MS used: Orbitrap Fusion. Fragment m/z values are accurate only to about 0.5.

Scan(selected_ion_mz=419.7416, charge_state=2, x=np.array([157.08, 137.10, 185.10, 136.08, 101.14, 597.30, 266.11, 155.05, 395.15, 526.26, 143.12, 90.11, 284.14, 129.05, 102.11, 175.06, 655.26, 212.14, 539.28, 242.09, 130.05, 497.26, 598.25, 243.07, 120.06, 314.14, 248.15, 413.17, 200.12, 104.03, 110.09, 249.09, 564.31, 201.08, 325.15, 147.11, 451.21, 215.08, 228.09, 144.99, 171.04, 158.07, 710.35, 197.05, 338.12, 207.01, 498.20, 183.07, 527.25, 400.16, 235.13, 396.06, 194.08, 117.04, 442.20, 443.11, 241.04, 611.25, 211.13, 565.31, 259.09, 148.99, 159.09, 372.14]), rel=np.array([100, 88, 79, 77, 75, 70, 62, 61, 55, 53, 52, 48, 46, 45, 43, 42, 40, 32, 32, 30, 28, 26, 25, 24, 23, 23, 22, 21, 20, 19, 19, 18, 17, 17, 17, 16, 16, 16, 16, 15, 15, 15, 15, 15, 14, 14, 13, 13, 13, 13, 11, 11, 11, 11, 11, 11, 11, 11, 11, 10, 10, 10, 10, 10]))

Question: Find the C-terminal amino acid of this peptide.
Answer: Lysine, i.e. K.

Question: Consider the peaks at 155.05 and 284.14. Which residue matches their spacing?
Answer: Taking the difference yields 129.09, in agreement with glutamate (E), residue mass 129.04.

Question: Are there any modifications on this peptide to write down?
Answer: Yes - a heavy SILAC label on K8.

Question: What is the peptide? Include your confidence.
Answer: GALALEEK(+8.01)
Probability: 99%

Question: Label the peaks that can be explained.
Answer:
mz,ion
101.14,a2
129.05,b2
137.10,y1-H2O
155.05,y1
242.09,b3
284.14,y2
413.17,y3
526.26,y4
527.25,y4 isotope
597.30,y5
598.25,y5 isotope
710.35,y6

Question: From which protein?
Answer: Myosin-9 (MYH9, P35579), residues 1717 to 1724.

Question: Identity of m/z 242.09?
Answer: The peak at m/z 242.09 is assigned to b3, which represents the first 3 residues (GAL), charge 1+.

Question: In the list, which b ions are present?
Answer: b2 and b3.

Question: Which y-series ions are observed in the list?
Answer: y1, y2, y3, y4, y5 and y6.